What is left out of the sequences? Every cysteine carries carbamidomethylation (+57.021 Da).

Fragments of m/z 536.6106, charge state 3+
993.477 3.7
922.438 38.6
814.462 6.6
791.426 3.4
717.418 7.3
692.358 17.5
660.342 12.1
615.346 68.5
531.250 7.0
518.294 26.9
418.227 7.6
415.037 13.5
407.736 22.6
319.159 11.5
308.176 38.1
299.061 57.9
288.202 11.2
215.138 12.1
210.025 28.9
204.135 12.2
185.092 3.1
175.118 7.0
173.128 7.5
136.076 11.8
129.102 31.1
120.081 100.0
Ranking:
* FQRIDFDAPTELR: 0.99
Precursor mass error: -0.2 ppm
Intensity explained: 54%
Cleavages seen: 6 of 12
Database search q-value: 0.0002
Neutral mass: 1606.810 Da
Residues whose order the peaks leave open: F1-D5, F6-D7, T10-E11
Fragment ions: 175.118 [y1] | 288.202 [y2] | 518.294 [y4] | 615.346 [y5] | 308.176 [y5++] | 660.342 [b5] | 922.438 [b7] | 993.477 [b8] | 120.081 [Imm-F]

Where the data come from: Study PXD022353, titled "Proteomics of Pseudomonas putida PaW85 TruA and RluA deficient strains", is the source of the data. The material is from Pseudomonas putida KT2440. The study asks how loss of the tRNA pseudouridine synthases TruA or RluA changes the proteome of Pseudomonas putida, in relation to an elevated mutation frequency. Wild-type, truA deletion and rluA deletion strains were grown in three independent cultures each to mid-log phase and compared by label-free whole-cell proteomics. Experimental condition: strain: PaW85 (KT2440 isogenic); material: whole cells; genotype: wild type; medium: M9 glucose + casamino acids; time: mid-log phase. Peptides were generated by digestion with trypsin. Run on LTQ Orbitrap XL.